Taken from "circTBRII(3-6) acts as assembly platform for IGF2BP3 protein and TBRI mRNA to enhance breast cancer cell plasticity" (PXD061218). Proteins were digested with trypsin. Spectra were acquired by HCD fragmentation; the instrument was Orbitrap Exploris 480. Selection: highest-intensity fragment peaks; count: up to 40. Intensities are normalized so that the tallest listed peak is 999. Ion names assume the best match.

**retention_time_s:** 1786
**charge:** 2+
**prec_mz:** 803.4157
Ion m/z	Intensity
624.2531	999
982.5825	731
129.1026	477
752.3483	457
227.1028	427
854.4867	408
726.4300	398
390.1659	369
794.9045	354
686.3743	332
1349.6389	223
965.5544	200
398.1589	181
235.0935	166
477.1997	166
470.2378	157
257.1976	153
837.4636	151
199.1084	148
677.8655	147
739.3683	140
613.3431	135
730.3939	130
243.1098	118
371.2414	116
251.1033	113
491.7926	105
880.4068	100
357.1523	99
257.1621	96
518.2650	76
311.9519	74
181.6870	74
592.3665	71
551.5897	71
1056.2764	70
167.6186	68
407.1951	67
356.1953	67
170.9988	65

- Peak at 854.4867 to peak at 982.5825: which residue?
  The peaks are 128.0958 apart, matching lysine (K) with residue mass 128.0950.

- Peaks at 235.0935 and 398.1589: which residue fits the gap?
  Gap: 163.0654 | Match: tyrosine (Y) | Residue mass: 163.0633

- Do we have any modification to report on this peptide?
  No, nothing to report.

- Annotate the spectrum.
  235.0935 y2
398.1589 y3
624.2531 y5
752.3483 y6
880.4068 y7
1349.6389 y11
739.3683 y12++
257.1976 b2
371.2414 b3
613.3431 b5
726.4300 b6
854.4867 b7
982.5825 b8
491.7926 b8++
686.3743 b11++
837.4636 b7-NH3
965.5544 b8-NH3
677.8655 b11-NH3++
794.9045 p-NH3++
199.1084 int. PE-CO
227.1028 int. PE
243.1098 int. NQ
251.1033 int. YS
257.1621 int. QK
356.1953 int. QNI
357.1523 int. NQN
390.1659 int. PEY
470.2378 int. NQNI
477.1997 int. PEYS
518.2650 int. KPEY

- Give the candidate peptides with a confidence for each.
  1. KKNQNIQKPEYSE | confident

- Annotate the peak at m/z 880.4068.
  Assignment for m/z 880.4068: y7, i.e. the last 7 residues (QKPEYSE), charge 1+.